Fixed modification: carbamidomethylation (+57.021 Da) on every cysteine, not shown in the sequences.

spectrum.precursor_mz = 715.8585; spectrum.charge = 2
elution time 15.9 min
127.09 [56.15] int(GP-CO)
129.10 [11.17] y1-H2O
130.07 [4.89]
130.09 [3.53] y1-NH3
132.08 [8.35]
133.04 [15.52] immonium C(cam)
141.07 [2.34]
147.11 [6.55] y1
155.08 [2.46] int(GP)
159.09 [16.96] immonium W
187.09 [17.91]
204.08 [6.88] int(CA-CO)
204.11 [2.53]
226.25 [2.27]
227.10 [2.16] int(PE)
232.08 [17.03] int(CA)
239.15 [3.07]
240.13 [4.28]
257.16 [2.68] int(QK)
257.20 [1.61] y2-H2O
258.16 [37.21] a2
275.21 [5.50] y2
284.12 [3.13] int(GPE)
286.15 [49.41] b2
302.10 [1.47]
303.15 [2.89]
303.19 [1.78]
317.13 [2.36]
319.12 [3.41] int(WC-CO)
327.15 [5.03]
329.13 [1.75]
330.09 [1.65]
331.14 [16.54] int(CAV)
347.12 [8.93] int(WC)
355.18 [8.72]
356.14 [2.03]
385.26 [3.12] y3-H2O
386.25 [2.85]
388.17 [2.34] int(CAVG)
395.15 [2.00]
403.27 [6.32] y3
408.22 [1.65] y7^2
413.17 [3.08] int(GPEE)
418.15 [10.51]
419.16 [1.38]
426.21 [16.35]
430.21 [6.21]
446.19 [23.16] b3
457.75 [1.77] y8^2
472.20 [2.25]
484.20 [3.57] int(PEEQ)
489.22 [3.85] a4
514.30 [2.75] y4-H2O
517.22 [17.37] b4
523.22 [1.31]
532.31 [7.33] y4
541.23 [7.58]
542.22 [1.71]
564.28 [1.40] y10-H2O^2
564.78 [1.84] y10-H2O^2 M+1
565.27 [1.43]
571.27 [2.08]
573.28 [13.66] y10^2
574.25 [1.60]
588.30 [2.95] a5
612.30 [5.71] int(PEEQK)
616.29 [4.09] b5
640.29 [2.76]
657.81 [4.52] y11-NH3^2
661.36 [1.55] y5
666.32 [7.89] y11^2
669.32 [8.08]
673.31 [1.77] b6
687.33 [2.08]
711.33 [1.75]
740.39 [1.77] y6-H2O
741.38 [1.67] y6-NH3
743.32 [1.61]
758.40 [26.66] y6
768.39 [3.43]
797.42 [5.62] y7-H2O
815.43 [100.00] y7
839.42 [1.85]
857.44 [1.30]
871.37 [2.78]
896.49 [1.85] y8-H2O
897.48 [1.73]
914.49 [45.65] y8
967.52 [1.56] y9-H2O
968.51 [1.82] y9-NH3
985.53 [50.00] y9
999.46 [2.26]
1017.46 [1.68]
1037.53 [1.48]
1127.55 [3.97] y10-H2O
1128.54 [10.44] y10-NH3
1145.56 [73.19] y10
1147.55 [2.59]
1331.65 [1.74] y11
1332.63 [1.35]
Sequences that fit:
- VWCAVGPEEQKK - 0.99
Cleavages seen: 11 of 11; Measured neutral mass: 1429.702 Da; Specificity: one end was not made by the enzyme

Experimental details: For digestion, trypsin was used. Acquisition was done on Orbitrap Exploris 480.